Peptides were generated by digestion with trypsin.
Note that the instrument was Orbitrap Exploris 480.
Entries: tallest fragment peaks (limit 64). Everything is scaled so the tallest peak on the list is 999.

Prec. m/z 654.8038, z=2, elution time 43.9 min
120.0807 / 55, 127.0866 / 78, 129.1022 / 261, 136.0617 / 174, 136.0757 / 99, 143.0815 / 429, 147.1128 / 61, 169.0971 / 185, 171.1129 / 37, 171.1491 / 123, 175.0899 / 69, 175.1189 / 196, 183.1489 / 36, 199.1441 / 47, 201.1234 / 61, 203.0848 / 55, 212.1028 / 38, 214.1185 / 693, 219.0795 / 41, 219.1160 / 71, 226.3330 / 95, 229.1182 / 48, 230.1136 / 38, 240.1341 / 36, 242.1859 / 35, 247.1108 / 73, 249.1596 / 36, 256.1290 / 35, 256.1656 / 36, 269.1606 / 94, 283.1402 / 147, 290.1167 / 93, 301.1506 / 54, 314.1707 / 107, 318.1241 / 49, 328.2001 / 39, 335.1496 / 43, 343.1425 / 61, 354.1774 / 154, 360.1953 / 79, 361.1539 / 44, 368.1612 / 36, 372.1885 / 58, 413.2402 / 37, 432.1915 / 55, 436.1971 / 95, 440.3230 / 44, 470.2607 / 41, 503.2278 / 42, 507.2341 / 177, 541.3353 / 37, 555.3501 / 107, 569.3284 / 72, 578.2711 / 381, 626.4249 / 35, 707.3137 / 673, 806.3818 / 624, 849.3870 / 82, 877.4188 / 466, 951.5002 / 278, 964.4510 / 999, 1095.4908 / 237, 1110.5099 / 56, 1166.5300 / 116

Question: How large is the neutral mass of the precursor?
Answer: It comes to 1307.593 Da, via (m/z − 1.00728) × 2.

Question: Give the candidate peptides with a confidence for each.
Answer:
#1 AAAMSAVEAATC[+57.0215]R, 99%

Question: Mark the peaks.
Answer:
143.08 → b2
171.11 → int(AV)
175.09 → int(AM-CO)
175.12 → y1
201.12 → int(VE-CO)
203.08 → int(AM)
214.12 → b3
219.08 → int(MS)
229.12 → int(VE)
290.12 → int(AMS)
318.12 → y2-NH3
335.15 → y2
361.15 → int(AAMS)
432.19 → b5
436.20 → y3
503.23 → b6
507.23 → y4
578.27 → y5
707.31 → y6
806.38 → y7
877.42 → y8
964.45 → y9
1095.49 → y10
1166.53 → y11

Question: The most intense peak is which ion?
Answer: m/z 964.4510 is due to y9, that is, the last 9 residues (SAVEAATCR), charge 1+.

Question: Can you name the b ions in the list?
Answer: b2, b3, b5 and b6.